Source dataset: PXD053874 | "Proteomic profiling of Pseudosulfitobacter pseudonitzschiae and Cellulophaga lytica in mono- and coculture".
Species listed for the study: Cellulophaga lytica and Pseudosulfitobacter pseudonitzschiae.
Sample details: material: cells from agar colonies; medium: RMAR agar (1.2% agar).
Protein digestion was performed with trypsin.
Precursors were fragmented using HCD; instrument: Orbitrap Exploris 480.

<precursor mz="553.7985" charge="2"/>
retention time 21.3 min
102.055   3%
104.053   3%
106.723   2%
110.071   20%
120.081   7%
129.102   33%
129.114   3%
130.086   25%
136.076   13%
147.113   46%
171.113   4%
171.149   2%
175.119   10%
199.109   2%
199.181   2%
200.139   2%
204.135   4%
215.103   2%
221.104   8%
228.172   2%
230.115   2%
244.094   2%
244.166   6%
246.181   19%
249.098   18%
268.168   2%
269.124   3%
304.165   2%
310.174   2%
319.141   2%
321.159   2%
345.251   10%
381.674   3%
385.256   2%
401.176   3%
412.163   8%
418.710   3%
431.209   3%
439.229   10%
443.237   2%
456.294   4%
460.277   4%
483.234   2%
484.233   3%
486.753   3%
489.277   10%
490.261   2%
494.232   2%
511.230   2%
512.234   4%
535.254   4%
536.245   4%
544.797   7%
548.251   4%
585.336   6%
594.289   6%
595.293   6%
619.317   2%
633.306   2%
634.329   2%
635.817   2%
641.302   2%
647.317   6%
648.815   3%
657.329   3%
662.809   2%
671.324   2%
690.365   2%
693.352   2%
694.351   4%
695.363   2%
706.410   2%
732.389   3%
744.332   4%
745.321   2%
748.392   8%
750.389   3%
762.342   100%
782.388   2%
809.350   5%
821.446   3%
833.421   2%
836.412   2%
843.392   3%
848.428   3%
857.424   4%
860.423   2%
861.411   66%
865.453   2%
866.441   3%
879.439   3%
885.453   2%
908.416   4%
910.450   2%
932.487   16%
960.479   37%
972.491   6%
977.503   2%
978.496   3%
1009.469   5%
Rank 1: ERDFVDVVK
Assignment confidence: 99%
Modified residues: none
Calculated mass: 1105.5768 Da
Precursor mass error: +5.1 ppm
Explained intensity: 61%
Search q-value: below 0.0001
Taxon: Cellulophaga lytica
Order not fixed by the main ion series: none
Ion assignments:
102.055	a1
120.081	imm. F
129.102	y1-H2O
129.114	imm. R
130.086	y1-NH3
147.113	y1
215.103	internal VD
228.172	y2-H2O
246.181	y2
269.124	b2-NH3
345.251	y3
381.674	b6++
401.176	b3
431.209	b7++
460.277	y4
489.277	y8++
544.797	parent-H2O++
548.251	b4
619.317	a5
647.317	b5
706.410	y6
744.332	b6-H2O
745.321	b6-NH3
762.342	b6
821.446	y7
833.421	a7
843.392	b7-H2O
861.411	b7
932.487	a8
960.479	b8